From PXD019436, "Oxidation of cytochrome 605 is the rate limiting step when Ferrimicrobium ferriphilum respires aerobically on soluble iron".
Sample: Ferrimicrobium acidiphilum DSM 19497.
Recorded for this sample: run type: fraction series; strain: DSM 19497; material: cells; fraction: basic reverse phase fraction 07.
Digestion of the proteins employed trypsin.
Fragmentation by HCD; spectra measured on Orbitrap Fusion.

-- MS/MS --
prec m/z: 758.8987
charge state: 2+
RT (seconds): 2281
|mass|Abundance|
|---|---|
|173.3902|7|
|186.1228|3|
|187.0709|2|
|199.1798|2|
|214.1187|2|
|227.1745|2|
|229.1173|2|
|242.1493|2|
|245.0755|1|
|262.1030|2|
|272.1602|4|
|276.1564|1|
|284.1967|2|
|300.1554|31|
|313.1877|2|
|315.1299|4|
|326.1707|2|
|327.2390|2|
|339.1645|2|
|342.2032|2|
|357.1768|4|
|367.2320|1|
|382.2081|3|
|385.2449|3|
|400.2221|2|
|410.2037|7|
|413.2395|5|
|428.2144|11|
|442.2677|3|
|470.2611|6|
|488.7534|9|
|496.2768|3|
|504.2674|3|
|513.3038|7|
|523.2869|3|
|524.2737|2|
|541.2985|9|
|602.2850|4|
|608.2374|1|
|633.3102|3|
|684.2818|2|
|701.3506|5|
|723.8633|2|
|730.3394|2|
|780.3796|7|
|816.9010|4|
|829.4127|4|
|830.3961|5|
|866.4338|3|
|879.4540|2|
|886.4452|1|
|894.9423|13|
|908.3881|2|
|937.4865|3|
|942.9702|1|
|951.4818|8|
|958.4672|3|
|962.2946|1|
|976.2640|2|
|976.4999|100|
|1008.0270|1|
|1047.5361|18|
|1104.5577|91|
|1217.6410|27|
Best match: ADILGAPVFEEVEK (confidence 0.99)
Mass error: +0.5 ppm | Explained intensity: 75% | Bonds covered: 10 of 13 | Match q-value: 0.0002 | Neutral mass: 1515.783 Da
Identified fragments:
187.07  b2+
199.18  internal IL-CO
227.17  internal IL
229.12  internal DI
242.15  internal LGA
272.16  a3+
276.16  y2+
284.20  internal ILG
300.16  b3+
342.20  internal DIL
385.24  a4+
413.24  b4+
442.27  a5+
470.26  b5+
488.75  y8++
504.27  y4+
513.30  a6+
523.29  b6-H2O+
524.27  y9++
541.30  b6+
602.29  internal PVFEE
633.31  y5+
701.35  internal PVFEEV
780.38  y6+
879.45  y7+
976.50  y8+
1047.54  y9+
1104.56  y10+
1217.64  y11+